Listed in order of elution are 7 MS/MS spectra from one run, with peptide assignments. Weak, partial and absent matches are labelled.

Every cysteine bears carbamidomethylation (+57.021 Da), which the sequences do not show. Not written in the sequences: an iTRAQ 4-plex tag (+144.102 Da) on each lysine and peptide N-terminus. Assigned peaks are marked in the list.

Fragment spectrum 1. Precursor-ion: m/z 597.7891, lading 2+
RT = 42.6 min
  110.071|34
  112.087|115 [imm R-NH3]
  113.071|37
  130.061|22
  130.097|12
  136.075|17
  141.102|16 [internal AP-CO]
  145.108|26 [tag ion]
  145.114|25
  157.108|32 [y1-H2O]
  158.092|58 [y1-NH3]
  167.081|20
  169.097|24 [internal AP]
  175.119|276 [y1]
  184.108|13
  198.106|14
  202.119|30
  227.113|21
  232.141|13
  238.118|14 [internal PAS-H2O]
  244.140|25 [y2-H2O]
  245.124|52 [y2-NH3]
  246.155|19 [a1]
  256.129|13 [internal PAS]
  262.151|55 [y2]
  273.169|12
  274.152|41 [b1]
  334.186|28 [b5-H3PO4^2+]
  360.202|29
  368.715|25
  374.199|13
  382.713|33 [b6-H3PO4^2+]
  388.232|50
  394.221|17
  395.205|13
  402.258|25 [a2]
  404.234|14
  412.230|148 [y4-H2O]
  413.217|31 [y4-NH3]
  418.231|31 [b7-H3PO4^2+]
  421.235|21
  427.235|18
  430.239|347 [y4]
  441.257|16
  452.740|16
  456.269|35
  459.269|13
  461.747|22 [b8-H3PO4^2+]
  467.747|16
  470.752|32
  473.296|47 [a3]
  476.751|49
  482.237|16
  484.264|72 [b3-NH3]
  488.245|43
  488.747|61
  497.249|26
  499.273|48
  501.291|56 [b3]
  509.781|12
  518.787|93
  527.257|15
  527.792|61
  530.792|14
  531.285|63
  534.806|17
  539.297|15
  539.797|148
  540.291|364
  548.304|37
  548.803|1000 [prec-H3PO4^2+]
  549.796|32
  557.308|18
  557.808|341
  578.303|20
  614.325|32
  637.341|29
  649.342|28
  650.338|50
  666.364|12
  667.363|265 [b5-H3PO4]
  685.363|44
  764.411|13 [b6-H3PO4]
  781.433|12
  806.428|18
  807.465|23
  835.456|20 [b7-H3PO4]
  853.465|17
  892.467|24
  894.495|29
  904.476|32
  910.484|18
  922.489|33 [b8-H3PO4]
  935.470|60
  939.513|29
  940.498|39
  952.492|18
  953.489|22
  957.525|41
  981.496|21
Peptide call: ERAPS(ph)PASR
ID confidence: highly likely

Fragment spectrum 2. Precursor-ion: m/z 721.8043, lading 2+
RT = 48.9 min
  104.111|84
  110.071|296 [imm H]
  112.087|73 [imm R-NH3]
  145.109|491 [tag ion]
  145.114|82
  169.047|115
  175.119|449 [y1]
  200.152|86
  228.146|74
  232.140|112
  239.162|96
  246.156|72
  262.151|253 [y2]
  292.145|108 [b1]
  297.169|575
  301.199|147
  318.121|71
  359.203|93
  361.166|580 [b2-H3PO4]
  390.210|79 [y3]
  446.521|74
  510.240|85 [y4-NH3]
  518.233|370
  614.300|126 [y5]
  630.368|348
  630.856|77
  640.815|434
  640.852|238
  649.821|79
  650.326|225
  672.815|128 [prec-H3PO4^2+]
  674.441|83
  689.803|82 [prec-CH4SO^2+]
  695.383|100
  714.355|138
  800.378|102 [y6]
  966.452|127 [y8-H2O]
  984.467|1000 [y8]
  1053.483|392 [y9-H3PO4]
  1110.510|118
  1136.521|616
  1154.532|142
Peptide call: M(ox)S(ph)PSWSHQSR
ID confidence: almost certain

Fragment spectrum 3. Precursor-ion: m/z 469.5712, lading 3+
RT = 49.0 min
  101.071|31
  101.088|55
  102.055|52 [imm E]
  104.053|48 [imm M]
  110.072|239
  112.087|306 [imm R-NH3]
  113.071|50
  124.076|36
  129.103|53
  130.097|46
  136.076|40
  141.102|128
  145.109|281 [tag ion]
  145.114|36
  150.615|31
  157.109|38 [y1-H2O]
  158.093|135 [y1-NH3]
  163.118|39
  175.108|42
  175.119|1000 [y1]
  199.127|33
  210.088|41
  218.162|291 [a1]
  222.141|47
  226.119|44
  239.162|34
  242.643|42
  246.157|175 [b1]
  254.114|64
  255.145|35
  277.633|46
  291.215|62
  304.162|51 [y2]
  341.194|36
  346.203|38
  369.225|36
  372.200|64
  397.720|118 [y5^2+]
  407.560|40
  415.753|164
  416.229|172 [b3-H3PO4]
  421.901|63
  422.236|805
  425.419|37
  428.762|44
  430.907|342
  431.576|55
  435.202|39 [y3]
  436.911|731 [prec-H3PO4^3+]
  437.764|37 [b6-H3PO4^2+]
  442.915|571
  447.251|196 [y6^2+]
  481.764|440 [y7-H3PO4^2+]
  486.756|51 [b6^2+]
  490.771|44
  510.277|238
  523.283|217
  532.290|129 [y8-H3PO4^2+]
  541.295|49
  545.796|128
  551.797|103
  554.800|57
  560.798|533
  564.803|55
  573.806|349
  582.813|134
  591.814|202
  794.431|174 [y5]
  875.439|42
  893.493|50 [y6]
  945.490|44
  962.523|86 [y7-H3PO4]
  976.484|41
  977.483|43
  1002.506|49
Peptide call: TTS(ph)VSKMER
ID confidence: highly likely

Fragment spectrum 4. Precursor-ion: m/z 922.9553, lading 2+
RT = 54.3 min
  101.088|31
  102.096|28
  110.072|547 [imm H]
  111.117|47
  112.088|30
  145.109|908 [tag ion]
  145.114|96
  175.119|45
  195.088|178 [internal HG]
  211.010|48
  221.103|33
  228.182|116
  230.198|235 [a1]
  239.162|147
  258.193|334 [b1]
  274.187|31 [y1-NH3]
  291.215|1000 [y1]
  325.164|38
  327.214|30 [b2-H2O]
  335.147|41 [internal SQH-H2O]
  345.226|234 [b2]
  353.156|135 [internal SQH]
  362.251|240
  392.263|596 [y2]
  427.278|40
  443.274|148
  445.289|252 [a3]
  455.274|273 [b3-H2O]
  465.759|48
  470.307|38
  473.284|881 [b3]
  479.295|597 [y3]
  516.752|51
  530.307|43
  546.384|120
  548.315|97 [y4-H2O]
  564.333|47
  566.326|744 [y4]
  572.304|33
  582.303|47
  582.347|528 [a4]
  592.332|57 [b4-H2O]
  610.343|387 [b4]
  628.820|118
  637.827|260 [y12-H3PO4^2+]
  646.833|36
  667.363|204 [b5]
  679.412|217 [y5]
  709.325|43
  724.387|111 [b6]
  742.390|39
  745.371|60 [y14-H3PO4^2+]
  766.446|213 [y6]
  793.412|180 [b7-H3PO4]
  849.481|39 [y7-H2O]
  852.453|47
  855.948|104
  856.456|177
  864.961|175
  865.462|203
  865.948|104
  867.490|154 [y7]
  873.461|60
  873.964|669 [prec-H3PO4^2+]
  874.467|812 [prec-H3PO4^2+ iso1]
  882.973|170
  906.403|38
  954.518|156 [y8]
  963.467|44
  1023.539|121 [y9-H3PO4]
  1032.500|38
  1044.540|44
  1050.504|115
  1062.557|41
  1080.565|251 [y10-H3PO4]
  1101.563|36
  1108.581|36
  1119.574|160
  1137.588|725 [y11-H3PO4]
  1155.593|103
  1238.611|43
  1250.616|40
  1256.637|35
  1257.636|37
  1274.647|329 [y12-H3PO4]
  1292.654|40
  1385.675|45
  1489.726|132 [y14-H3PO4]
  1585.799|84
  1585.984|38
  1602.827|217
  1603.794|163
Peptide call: ISQHGGS(ph)STSLSSTK
ID confidence: highly likely

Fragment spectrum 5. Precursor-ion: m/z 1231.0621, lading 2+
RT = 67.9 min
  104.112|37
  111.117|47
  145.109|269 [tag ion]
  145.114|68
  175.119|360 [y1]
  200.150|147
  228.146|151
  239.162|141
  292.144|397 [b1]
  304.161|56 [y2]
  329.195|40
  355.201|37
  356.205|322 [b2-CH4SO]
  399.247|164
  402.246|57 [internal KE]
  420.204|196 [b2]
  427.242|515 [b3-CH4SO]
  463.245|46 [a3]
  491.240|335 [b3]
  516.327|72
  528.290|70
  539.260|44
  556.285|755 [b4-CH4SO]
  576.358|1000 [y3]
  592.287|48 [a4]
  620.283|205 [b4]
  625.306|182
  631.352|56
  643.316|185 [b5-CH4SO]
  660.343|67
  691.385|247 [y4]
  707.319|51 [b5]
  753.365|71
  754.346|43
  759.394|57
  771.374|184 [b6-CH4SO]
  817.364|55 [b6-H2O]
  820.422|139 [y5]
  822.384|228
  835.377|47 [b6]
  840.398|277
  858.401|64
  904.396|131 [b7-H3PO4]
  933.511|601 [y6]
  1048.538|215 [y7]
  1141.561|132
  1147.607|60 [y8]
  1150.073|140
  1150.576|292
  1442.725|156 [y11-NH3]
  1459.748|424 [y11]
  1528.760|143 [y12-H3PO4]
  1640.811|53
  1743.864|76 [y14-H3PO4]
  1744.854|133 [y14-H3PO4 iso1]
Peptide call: M(ox)QAESQS(ph)PTNVDLEDKER
ID confidence: almost certain

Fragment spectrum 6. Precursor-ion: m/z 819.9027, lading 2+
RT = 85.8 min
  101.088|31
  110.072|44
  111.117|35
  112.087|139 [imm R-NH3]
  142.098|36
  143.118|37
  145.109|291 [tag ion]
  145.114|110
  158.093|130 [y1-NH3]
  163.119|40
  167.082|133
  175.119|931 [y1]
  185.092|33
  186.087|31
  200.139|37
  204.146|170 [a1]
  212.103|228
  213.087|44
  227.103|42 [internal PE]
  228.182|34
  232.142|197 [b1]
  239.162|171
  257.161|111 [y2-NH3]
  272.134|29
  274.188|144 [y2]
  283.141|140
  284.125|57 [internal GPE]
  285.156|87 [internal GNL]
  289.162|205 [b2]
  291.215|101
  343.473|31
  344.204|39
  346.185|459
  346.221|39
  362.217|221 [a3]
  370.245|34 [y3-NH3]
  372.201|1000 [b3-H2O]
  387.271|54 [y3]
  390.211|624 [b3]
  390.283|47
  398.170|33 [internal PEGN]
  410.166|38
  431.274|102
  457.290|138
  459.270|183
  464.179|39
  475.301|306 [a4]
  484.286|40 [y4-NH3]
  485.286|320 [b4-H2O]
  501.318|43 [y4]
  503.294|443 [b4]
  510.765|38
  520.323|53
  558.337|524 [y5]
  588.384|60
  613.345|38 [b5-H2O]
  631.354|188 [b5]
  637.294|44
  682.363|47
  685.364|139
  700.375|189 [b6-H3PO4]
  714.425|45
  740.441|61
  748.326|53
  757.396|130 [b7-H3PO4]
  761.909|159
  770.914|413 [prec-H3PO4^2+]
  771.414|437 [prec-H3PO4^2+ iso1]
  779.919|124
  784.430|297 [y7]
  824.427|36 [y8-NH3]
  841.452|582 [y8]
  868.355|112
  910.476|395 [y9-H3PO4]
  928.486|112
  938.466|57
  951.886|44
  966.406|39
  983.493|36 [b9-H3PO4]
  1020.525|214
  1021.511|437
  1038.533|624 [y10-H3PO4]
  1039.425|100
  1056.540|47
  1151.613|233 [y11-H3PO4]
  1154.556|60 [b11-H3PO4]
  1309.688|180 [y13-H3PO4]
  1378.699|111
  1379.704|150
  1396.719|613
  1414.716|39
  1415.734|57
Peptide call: SGTIQS(ph)GPEGNLVR
ID confidence: almost certain

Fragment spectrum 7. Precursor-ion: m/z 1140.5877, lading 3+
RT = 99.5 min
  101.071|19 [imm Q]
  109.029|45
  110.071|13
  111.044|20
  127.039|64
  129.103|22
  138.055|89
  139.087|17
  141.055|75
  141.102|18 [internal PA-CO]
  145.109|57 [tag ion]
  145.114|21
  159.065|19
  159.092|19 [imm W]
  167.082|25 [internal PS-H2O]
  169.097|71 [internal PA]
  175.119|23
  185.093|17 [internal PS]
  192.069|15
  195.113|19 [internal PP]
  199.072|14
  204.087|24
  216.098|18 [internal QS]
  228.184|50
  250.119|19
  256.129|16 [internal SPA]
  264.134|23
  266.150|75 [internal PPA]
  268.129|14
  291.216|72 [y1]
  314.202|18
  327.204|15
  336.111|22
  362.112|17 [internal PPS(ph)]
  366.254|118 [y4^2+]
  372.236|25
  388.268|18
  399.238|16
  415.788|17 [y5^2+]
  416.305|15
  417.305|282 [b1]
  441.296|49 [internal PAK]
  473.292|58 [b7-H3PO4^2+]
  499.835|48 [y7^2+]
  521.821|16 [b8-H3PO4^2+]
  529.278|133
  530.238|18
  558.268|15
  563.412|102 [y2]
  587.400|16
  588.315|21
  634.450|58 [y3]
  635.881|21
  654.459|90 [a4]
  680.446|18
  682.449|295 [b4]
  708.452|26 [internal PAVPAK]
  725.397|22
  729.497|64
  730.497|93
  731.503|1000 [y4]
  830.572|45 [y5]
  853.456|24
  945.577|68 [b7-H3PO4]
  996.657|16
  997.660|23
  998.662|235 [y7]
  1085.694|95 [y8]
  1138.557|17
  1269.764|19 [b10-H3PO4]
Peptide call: KPPAPPS(ph)PVQSQS(ph)PSTNWSPAVPAKK
ID confidence: about even
Next best: KPPAPPS(ph)PVQSQSPS(ph)TNWSPAVPAKK - less likely; KPPAPPS(ph)PVQSQSPST(ph)NWSPAVPAKK - less likely; KPPAPPS(ph)PVQS(ph)QSPSTNWSPAVPAKK - less likely
The doubt is over which residue is modified.

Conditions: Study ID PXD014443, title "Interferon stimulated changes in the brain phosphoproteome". Organism(s): Mus musculus. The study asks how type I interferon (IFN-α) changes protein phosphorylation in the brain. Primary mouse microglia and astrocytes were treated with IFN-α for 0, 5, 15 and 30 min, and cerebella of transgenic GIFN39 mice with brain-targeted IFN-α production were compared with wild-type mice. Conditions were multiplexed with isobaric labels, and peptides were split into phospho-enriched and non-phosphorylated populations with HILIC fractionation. enzyme=trypsin. Run on Q Exactive.